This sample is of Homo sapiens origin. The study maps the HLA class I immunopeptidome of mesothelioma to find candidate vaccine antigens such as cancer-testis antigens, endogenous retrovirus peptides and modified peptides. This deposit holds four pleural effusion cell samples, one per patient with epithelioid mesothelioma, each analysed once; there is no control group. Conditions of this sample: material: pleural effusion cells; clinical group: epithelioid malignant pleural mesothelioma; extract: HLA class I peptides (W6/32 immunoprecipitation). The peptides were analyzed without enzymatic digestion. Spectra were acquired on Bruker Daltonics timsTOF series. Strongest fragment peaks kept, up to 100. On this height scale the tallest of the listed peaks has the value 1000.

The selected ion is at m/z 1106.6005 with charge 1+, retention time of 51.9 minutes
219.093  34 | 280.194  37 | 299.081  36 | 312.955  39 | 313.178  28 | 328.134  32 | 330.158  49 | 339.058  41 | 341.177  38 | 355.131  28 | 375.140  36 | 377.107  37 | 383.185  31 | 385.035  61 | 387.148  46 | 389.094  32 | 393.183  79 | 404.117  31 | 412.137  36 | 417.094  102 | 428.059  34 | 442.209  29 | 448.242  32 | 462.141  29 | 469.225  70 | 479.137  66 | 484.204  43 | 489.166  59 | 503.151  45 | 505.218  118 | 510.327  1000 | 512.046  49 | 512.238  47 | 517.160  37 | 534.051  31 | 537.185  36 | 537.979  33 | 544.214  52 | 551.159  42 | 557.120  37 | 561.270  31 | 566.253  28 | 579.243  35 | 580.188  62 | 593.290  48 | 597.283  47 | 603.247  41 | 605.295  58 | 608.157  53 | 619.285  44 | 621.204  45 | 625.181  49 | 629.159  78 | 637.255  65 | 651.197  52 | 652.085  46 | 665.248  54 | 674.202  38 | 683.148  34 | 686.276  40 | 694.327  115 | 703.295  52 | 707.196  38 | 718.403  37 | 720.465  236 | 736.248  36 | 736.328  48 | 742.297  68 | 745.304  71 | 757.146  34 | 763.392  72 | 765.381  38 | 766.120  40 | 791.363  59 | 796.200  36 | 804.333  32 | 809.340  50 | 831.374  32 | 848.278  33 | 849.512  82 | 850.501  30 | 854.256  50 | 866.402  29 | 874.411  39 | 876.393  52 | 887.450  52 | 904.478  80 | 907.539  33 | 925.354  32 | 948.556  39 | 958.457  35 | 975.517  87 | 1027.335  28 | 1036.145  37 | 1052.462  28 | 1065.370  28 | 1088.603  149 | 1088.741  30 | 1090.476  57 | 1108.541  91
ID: QEEPLPPLAL 0.95
Modified residues: none | Chemical formula: C51H83N11O16 | Theoretical neutral mass: 1105.6019 Da | Error: -7.9 ppm | Matched intensity: 35% | Species: Homo sapiens | Neutral mass: 1105.593 Da | Residues the ladder does not order: Q1-E2, P7-L8
Fragment ions: 510.327 is y5+ | 720.465 is y7+ +PL | 849.512 is y8+ +E | 387.148 is b3+ +QEE | 484.204 is b4+ +P | 597.283 is b5+ +L | 694.327 is b6+ +P | 904.478 is b8+ +PL | 975.517 is b9+ +A | 887.450 is b8-NH3+ | 958.457 is b9-NH3+ | 1088.603 is prec-H2O+ | 469.225 is internal-EEPL | 850.501 is y8+ 13C